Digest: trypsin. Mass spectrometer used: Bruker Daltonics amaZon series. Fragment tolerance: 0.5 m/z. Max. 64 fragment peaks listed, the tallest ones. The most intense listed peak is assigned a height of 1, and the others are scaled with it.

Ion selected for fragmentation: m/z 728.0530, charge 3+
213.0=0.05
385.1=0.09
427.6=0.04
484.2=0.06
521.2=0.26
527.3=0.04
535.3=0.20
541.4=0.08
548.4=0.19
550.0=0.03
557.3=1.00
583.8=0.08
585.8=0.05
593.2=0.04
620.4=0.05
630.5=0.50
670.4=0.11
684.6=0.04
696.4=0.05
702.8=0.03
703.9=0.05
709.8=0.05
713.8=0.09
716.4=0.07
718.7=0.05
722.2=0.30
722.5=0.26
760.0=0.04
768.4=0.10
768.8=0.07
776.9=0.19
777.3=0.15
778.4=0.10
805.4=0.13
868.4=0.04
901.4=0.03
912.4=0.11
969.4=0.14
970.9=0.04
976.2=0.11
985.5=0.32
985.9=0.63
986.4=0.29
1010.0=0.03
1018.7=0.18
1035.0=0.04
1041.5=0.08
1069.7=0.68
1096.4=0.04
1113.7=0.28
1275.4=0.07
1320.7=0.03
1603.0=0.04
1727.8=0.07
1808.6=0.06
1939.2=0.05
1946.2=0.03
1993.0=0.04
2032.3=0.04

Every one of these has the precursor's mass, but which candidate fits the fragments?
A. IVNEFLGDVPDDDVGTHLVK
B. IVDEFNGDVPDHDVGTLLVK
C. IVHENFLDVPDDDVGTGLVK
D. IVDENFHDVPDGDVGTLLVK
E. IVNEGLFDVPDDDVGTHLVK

D

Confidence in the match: very strong, 99%
Assignments:
| m/z | ion |
|---|---|
| 630.5 | y6+ |
| 901.4 | y9+ |
| 1113.7 | y11+ |
| 557.3 | y11++ |
| 985.9 | y18++ |
| 1035.0 | y19++ |
| 1069.7 | b9+ |
| 535.3 | b9++ |
| 583.8 | b10++ |
| 776.9 | b14++ |
| 805.4 | b15++ |
| 912.4 | b17++ |
| 969.4 | b18++ |
| 1018.7 | b19++ |
| 548.4 | y11-H2O++ |
| 1320.7 | b12-H2O+ |
| 1041.5 | a9+ |
| 722.2 | prec-H2O+++ |